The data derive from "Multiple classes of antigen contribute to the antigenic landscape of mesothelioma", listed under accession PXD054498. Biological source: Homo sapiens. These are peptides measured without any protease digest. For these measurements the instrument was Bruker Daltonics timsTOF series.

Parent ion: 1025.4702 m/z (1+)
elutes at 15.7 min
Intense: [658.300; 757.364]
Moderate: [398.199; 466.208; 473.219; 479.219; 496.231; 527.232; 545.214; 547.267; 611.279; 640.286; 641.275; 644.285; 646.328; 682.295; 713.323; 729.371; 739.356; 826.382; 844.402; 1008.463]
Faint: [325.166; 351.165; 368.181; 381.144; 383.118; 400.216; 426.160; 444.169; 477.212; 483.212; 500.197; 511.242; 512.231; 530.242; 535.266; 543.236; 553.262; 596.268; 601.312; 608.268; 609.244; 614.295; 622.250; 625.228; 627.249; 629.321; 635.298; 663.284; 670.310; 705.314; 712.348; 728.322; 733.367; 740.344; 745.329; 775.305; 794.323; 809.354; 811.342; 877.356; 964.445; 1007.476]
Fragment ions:
y3+ +VSY 368.181
y4+ +Q 496.231
y5+ +G 553.262
y6+ +E 682.295
y7+ +E 811.342
b4+ 473.219
b5+ +G 530.242
b6+ +Q 658.300
b7+ +V 757.364
b8+ +S 844.402
y4-NH3+ 479.219
y7-NH3+ 794.323
b5-H2O+ 512.231
b6-H2O+ 640.286
b6-NH3+ 641.275
b7-H2O+ 739.356
b7-NH3+ 740.344
b8-H2O+ 826.382
a7+ 729.371
prec-H2O+ 1007.476
prec-NH3+ 1008.463
internal EEGQ 444.169
Top candidate: LTEEGQVSY (99%)
Modifications: none | Calculated mass: 1024.4713 Da | Error: -8.2 ppm | Explained intensity: 52% | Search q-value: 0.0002 | Observed mass: 1024.463 Da | Residues the ladder does not order: L1-T2